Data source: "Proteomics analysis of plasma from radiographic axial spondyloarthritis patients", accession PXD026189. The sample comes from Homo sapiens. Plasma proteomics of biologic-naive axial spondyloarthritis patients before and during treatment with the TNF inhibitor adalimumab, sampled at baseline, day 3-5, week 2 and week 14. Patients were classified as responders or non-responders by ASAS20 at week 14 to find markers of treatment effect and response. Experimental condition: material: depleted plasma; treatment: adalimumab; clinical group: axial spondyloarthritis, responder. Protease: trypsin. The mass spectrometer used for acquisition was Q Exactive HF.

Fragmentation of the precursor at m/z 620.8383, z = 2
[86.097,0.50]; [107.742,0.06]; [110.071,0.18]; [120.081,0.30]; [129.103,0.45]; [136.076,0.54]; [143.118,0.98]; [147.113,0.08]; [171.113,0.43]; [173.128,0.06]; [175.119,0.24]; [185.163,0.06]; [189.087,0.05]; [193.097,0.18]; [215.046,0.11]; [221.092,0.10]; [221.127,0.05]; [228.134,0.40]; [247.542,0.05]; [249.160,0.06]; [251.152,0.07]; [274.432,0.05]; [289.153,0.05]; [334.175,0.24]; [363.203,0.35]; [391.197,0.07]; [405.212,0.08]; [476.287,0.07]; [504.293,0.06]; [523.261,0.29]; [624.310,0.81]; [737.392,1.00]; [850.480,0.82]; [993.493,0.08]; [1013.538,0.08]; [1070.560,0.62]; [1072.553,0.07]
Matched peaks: Imm-L/I (86.097), Imm-Y (136.076), a2 (143.118), b2 (171.113), y1 (175.119), int. GY-CO (193.097), int. GY (221.092), b3 (228.134), int. GYL (334.175), a4 (363.203), b4 (391.197), y4 (523.261), y5 (624.310), y6 (737.392), y7 (850.480), y8 (1013.538), y9 (1070.560)
Leading candidate: AVGYLITGYQR
Certainty: 99%
Formula: C57H89N15O16 | Precursor error: +0.7 ppm | Matched intensity: 79% | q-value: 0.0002 | Source protein: Pregnancy zone protein (PZP, P20742) | Neutral mass: 1239.662 Da